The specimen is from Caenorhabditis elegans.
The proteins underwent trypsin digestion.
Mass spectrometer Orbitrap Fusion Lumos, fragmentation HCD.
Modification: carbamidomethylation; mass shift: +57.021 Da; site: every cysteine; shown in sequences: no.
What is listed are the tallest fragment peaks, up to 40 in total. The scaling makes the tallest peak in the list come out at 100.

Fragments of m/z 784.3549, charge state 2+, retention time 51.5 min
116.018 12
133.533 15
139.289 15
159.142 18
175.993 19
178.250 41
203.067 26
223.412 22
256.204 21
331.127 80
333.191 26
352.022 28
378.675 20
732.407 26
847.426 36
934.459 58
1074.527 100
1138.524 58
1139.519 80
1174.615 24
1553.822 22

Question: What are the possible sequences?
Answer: SDQVGM(+15.99)SDAQSLSAR (confidence 99%)

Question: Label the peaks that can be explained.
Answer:
  333.19 y(3)
  732.41 y(7)
  847.43 y(8)
  934.46 y(9)
  1138.52 y(11)
  203.07 b(2)
  331.13 b(3)
  1074.53 y(11)-CH4SO
  1139.52 y(11) isotope

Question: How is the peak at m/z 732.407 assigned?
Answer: That's y(7) at m/z 732.407, in other words the last 7 residues (AQSLSAR), charge 1+.

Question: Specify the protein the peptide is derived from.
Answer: 60S ribosomal export protein NMD3 (CELE_T25G3.3, Q22792), residues 348 to 362.